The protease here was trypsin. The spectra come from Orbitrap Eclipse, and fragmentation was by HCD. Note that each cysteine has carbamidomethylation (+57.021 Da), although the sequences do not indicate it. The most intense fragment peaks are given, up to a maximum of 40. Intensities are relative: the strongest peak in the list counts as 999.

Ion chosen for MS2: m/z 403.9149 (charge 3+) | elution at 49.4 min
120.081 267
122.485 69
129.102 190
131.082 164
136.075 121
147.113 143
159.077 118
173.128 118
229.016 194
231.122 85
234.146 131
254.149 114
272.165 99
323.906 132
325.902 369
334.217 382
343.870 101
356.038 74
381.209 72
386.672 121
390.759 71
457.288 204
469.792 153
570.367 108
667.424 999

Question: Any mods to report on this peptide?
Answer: No modification to report.

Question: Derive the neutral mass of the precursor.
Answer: M = (m/z − 1.00728) × 3 = 1208.723 Da.

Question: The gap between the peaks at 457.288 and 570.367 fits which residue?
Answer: The peaks are 113.079 apart, matching leucine or isoleucine (L/I) with residue mass 113.084.

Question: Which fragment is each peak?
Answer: 457.29 = y4, 570.37 = y5 +L, 667.42 = y6 +P, 334.22 = y6 2+, 390.76 = y7 2+ +L, 159.08 = b2 +AS, 272.17 = b3 +L, 469.79 = b10 2+, 254.15 = b3-H2O, 131.08 = a2

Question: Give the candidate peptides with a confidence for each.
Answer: {"ASLGTLPLGKPR": "99%"}